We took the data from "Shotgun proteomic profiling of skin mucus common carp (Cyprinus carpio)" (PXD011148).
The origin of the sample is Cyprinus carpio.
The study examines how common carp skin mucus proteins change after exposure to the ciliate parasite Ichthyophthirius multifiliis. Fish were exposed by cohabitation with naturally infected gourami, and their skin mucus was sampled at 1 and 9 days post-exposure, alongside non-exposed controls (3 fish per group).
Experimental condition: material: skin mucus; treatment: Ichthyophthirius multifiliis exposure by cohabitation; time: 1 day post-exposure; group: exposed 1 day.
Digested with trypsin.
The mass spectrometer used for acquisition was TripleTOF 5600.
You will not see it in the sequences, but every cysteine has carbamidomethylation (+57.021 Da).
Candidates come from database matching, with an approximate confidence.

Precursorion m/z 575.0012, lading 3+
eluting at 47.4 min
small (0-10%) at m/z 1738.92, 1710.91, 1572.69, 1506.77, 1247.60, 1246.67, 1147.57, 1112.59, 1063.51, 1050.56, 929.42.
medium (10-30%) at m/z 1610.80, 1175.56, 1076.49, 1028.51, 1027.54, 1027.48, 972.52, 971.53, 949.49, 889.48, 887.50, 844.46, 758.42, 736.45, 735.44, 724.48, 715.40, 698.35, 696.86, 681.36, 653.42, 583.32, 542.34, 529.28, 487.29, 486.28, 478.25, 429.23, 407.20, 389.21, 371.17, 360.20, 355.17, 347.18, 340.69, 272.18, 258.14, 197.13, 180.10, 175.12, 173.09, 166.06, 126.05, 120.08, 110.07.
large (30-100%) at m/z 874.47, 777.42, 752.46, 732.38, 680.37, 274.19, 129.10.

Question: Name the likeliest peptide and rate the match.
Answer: NSKVPLLPPPPPPDVR (0.99)

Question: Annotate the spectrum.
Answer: [(175.12, "y1"), (274.19, "y2"), (340.69, "y6(2+)"), (389.21, "y3"), (429.23, "y8-NH3(2+)"), (486.28, "y9(2+)"), (583.32, "y5"), (680.37, "y6"), (735.44, "b7-NH3"), (752.46, "b7"), (777.42, "y7"), (874.47, "y8"), (971.53, "y9")]

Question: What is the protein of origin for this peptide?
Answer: Ig-like domain-containing protein (A0A8C2AY53), residues 145 to 160; the same sequence is also encoded elsewhere (other genes: 3).

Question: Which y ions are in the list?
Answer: y1, y2, y3, y5, y6, y7, y8 and y9.

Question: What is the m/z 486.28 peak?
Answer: Ion: y9(2+). m/z: 486.28. Corresponds to the last 9 residues (PPPPPPDVR), charge 2+.